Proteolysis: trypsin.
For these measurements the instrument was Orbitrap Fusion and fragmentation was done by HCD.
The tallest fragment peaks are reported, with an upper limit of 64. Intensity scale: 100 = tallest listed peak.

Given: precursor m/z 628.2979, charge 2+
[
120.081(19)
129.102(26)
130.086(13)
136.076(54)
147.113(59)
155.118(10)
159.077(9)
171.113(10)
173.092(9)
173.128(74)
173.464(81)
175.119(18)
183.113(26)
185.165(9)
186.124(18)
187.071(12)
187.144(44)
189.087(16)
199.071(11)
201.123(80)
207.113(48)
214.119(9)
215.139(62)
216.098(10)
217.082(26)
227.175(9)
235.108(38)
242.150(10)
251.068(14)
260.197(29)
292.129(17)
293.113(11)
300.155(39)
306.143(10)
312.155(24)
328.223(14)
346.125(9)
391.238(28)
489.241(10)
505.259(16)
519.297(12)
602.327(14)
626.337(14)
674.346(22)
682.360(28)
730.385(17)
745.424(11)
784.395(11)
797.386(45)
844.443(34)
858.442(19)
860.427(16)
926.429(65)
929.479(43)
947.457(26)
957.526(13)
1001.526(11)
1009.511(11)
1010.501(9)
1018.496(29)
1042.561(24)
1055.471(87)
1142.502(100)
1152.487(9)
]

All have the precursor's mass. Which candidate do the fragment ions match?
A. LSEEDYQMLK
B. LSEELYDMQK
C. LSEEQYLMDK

A - LSEEDYQMLK. b and y ions matched in the spectrum: 10 for A, 6 for B and 6 for C.

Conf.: 0.99
Identified fragments: {"129.102": "y1-18", "130.086": "y1-17", "136.076": "immonium Y", "147.113": "y1", "173.128": "a2", "183.113": "b2-18", "189.087": "SE-28 internal", "199.071": "SE-18 internal", "201.123": "b2", "217.082": "SE internal", "260.197": "y2", "292.129": "YQ internal", "312.155": "b3-18", "346.125": "SEE internal", "391.238": "y3", "519.297": "y4", "682.360": "y5", "797.386": "y6", "926.429": "y7", "1055.471": "y8", "1142.502": "y9"}